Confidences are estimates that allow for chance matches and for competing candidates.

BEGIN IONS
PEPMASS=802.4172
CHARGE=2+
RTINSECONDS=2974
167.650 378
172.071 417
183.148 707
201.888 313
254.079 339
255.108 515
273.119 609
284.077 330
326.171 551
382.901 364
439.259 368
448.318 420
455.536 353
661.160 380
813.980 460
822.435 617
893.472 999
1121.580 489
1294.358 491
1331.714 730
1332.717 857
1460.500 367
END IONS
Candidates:
  NGTPIDLATAFEAVGK	0.90
PTMs: none
Elemental formula: C71H114N18O24
Theoretical neutral mass: 1602.8253 Da
Error: -3.4 ppm
Share of listed intensity explained: 52%
Bonds covered: 5 of 15
Source protein: Dihydroxy-acid dehydratase (ilvD, A5FEX8)
Protein positions: 152-167
Observed mass: 1602.820 Da
Order taken from the database: N1-G2, P4-I5, D6-L7, T9-K16
Peaks accounted for:
* 172.071 = b2
* 255.108 = b3-H2O
* 273.119 = b3
* 326.171 = PID internal
* 822.435 = y8
* 893.472 = y9
* 1121.580 = y11
* 1331.714 = y13
* 1332.717 = y13 isotope

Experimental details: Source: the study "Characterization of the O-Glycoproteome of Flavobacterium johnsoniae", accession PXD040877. Species: Flavobacterium johnsoniae UW101. The digest was prepared with trypsin. Acquisition instrument: Orbitrap Fusion Lumos.